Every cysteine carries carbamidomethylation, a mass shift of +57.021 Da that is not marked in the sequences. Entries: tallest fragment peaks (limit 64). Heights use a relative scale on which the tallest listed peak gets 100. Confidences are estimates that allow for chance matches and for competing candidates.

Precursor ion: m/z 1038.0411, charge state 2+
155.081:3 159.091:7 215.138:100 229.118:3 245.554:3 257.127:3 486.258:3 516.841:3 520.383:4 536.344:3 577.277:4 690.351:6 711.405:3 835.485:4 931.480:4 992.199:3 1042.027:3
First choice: QIIDIQYGIIDSDWSIPV
Est. probability: 60%
Measured neutral mass: 2074.068 Da
Ions assigned:
* 159.091 = Imm-W
* 215.138 = y2
* 229.118 = internal-ID
* 711.405 = b6
* 931.480 = b8

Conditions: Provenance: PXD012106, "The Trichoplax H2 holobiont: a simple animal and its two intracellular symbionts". Taxonomy: Trichoplax sp. H2. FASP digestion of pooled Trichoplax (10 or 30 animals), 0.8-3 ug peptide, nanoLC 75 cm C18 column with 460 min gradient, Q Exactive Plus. Recorded for this sample: material: whole animals. Peptides were generated by digestion with trypsin. Frag. method: HCD.